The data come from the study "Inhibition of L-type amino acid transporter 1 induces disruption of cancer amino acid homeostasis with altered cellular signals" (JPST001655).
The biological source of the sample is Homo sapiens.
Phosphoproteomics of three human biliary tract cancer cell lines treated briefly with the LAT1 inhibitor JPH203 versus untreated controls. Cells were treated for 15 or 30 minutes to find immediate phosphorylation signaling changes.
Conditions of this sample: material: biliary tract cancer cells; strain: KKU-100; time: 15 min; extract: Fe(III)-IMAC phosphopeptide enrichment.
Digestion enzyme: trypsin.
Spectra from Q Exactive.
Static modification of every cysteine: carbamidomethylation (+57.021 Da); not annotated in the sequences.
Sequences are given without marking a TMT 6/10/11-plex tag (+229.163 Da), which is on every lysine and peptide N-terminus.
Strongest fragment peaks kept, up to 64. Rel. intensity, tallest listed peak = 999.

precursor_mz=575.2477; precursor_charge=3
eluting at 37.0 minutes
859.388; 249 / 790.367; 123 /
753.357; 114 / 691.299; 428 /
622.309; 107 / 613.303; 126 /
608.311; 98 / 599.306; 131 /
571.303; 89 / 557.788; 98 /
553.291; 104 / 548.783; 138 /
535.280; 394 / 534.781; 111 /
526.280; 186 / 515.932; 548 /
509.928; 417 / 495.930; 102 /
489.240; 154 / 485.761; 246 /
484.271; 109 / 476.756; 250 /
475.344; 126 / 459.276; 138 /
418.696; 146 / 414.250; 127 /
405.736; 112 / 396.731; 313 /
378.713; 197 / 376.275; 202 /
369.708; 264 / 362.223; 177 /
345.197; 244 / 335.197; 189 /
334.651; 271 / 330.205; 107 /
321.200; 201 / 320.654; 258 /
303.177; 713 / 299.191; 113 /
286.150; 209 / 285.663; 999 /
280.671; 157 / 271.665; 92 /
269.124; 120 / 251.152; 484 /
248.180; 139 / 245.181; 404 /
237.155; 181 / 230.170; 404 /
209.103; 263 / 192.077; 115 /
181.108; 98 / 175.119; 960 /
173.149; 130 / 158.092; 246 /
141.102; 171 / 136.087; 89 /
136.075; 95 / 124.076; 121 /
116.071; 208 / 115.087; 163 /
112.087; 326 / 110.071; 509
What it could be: {"DRS(+79.97)VS(+79.97)VDSGEQR": "98%"}
Modifications: phosphorylation on S3 and phosphorylation on S5
Formula: C59[13C]4H109N20[15N]O31P2
Error: +2.0 ppm
Cleavages seen: 8 of 11
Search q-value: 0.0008
Taxon: Homo sapiens
Peak annotations:
175.119,y1
303.177,y2
489.240,y4
691.299,y6
790.367,y7
345.197,b1
251.152,b2++
334.651,b3++
158.092,y1-NH3
286.150,y2-NH3
859.388,y8-H3PO4
484.271,b2-NH3
285.663,b3-H3PO4++
335.197,b4-H3PO4++
418.696,b5-H3PO4++
112.087,imm. R-NH3
230.170,intact tag